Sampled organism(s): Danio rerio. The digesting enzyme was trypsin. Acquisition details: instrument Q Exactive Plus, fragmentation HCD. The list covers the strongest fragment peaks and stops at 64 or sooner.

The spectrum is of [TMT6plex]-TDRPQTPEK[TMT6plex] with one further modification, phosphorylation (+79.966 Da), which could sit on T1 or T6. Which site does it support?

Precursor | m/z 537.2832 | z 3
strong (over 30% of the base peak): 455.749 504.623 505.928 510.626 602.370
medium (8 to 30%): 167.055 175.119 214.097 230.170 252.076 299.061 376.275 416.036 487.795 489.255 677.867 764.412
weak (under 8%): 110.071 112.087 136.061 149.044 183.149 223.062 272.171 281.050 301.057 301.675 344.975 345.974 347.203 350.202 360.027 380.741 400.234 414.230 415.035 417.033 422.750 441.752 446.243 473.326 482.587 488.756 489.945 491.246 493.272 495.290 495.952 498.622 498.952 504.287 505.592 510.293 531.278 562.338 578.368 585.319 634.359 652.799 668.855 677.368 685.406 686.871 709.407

There is a fit between b(3)++ at 301.675, b(5)++ at 414.230 and b(2) at 446.243 and T6, and none between b(3)++ at 301.675, b(5)++ at 414.230 and b(2) at 446.243 and T1. So it is T6: [TMT6plex]-TDRPQT[Phospho]PEK[TMT6plex].

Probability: 99%
What each peak is: precursor-H3PO4+++ 504.623, b(6)-H3PO4++ 455.749, y(3) 602.370, y(1) 376.275, tag ion 230.170, b(3)-NH3 585.319, precursor-H2O+++ 531.278, imm(R-NH3) 112.087, y(4)-H3PO4 685.406, b(5)++ 414.230, b(2) 446.243, b(3)++ 301.675, b(4)++ 350.202